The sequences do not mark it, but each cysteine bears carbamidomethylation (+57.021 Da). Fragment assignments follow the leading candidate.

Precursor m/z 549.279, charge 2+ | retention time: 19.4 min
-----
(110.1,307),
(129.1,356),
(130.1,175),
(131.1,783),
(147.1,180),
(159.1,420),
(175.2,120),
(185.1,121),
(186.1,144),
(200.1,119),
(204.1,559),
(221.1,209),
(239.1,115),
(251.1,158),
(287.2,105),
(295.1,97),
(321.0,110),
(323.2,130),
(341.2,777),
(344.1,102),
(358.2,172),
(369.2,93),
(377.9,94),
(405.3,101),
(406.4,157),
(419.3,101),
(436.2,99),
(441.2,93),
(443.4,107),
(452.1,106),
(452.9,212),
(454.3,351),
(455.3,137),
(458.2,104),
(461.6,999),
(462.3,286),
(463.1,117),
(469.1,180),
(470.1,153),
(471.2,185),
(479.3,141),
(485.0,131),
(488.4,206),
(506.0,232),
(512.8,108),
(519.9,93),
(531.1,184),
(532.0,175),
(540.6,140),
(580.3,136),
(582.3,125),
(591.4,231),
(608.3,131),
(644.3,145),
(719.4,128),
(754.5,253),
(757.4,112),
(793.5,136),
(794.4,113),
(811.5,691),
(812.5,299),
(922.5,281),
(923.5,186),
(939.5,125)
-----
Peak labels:
mz,ion
147.1,y1 +K
204.1,y2 +G
341.2,y3 +H
454.3,y4 +L
591.4,y5 +H
754.5,y6 +Y
377.9,y6++
811.5,y7 +G
406.4,y7++
939.5,y8 +Q
506.0,y9++ +A
159.1,b2 +SA
287.2,b3 +Q
344.1,b4 +G
644.3,b6 +YH
757.4,b7 +L
129.1,y1-H2O
186.1,y2-H2O
323.2,y3-H2O
436.2,y4-H2O
131.1,a2
540.6,prec-H2O++
110.1,Imm-H
455.3,y4 iso1
812.5,y7 iso1
Top hit: SAQGYHLHGK
Est. probability: 99%
Also possible: none close
Modified residues: none; Elemental formula: C48H72N16O14; Intensity explained: 52%; Bond coverage: 9 of 9; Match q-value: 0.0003; Protein's organism: Trypanosoma brucei

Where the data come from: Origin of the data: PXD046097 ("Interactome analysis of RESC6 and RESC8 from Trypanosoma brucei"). Organism: Trypanosoma brucei. Conditions of this sample: strain: procyclic form 29-13; material: mitochondrial extract; extract: streptavidin pulldown of biotinylated proteins; genotype: RESC8-TurboID, RESC14 RNAi. Proteins were digested with trypsin. Note that the data were acquired on Orbitrap Fusion Lumos with HCD fragmentation. Expect fragment mass errors of up to 0.5 m/z.